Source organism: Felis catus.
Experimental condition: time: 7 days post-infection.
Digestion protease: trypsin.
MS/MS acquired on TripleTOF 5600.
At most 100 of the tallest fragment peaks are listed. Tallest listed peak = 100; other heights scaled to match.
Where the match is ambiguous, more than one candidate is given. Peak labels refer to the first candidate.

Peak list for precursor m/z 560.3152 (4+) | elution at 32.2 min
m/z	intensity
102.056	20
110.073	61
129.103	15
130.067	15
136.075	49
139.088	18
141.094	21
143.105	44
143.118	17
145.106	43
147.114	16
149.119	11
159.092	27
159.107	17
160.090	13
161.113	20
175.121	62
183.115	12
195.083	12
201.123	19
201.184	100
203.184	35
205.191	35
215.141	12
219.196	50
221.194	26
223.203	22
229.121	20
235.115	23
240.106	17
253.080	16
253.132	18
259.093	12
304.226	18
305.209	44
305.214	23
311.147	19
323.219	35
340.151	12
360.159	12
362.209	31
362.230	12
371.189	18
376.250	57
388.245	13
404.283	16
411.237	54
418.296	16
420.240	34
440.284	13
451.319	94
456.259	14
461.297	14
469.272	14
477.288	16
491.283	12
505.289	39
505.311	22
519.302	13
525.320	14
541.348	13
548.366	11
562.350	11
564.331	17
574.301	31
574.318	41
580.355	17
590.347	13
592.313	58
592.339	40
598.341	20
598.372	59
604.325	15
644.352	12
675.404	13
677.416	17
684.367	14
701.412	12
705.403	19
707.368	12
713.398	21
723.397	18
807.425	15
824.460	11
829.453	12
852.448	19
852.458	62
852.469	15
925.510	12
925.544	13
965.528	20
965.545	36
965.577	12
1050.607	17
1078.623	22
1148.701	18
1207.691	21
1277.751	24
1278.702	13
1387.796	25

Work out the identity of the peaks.
175.121 = y1 +R, 525.320 = y6²⁺, 1148.701 = y7 +V, 1277.751 = y8 +E, 469.272 = y9³⁺ +Q, 376.250 = b1 +(itraq8)-A, 505.289 = b2 +E, 592.313 = b3 +S, 705.403 = b4 +L, 1387.796 = y9-H2O, 574.318 = b3-H2O, 477.288 = a2, 564.331 = a3, 677.416 = a4, 102.056 = imm(E), 305.214 = whole tag

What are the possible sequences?
(itraq8)-AESLQQEVEALK(itraq8)ER, 0.99